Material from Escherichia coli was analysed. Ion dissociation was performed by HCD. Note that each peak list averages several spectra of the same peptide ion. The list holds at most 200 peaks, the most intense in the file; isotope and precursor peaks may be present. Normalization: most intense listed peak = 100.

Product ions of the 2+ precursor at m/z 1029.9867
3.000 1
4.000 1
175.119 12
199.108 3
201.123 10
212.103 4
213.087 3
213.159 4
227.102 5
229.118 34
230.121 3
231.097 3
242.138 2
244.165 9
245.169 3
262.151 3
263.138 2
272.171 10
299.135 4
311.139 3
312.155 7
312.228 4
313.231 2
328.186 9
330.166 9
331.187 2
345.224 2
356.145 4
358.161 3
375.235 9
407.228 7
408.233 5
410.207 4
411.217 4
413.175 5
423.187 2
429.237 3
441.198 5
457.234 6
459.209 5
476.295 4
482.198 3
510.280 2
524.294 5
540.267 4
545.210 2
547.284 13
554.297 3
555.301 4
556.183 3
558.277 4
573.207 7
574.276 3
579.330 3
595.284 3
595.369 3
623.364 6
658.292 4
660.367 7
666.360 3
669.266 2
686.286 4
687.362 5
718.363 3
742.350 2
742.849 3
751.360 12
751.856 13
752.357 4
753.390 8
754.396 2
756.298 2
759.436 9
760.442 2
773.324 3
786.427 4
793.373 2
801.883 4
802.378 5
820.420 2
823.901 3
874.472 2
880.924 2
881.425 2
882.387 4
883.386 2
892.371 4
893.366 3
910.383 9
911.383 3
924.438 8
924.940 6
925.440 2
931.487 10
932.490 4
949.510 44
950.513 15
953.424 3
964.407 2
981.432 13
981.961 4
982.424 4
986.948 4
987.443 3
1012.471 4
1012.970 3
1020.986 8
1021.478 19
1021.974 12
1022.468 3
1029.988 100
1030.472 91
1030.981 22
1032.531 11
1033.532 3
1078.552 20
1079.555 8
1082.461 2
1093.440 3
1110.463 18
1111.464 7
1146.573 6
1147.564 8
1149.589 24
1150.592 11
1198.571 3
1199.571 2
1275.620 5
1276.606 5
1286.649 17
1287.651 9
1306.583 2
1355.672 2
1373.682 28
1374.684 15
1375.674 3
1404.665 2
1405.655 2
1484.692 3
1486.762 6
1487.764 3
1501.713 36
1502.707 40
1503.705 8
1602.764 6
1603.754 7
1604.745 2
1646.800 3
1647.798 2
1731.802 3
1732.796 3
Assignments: y1 at 175.119, internal EP-CO at 199.108, internal IS at 201.123, b2 at 212.103, internal EP at 227.102, b3 at 299.135, y3 at 345.224, b4 at 413.175, a5 at 545.210, b5-NH3 at 556.183, b5 at 573.207, y5 at 579.330, a6 at 658.292, y6 at 666.360, b6-NH3 at 669.266, b6 at 686.286, y7 at 753.390, y7 13C at 754.396, b7-NH3 at 756.298, b7 at 773.324, y15++ at 823.901, y16++ at 880.924, y16++ 13C at 881.425, a8 at 882.387, a8 13C at 883.386, b8-H2O at 892.371, b8-H2O 13C at 893.366, b8 at 910.383, b8 13C at 911.383, y17++ at 924.438, y17++ 13C at 924.940, y17++ 13C2 at 925.440, y9 at 949.510, y9 13C at 950.513, parent-H2O++ at 1020.986, parent-NH3++ at 1021.478, parent-NH3++ 13C at 1021.974, parent-NH3++ 13C2 at 1022.468, parent++ at 1029.988, parent++ 13C at 1030.472, parent++ 13C2 at 1030.981, y10 at 1078.552, y10 13C at 1079.555, a10 at 1082.461, b10-NH3 at 1093.440, b10 at 1110.463, b10 13C at 1111.464, y11 at 1149.589, y11 13C at 1150.592, y12 at 1286.649, y12 13C at 1287.651, b12 at 1306.583, y13-H2O at 1355.672, y13 at 1373.682, y13 13C at 1374.684, y13 13C2 at 1375.674, y14 at 1486.762, y14 13C at 1487.764, y15 at 1646.800, y15 13C at 1647.798
Leading candidate: PNSNC(+57.02)ISHAEPVSSSFAVR
Confidence in the match: 99%
Modifications: carbamidomethylation on C5
Calculated monoisotopic mass: 2057.9589 Da
Share of listed intensity explained: 55%
Bond coverage: 14 of 18
Species: Escherichia coli